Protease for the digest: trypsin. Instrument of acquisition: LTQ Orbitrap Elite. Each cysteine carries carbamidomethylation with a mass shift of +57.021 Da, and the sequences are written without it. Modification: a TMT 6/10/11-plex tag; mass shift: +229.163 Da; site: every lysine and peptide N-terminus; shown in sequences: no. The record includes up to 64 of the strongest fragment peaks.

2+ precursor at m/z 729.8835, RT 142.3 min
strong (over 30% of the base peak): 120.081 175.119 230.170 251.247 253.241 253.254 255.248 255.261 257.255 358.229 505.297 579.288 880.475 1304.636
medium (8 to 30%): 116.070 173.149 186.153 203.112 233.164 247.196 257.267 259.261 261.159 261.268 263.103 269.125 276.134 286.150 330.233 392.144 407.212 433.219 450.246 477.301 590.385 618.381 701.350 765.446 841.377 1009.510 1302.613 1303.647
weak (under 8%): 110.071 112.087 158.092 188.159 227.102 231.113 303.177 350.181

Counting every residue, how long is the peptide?
Its length is 9 residues.

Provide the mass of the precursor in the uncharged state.
1457.752 Da, which is the difference m/z − 1.00728 multiplied by 2.

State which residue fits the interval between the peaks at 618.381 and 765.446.
The gap comes to 147.065. The residue that fits is phenylalanine (F), residue mass 147.068.

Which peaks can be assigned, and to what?
y1 = 175.12 | y2 = 303.18 | y3 = 450.25 | y4 = 579.29 | y6 = 841.38 | b1 = 358.23 | b2 = 505.30 | b3 = 618.38 | b4 = 765.45 | b5 = 880.48 | b6 = 1009.51 | y1-NH3 = 158.09 | y2-NH3 = 286.15 | y3-NH3 = 433.22 | a1 = 330.23 | a2 = 477.30 | a3 = 590.39 | int. FDE = 392.14 | immonium R-NH3 = 112.09 | immonium F = 120.08 | intact tag = 230.17

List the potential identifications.
QFIFDEFQR [very high]

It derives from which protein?
Uncharacterized protein (MGAL_10B076943, A0A8B6DNQ8), residues 1585 to 1593.

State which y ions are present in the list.
y1, y2, y3, y4 and y6.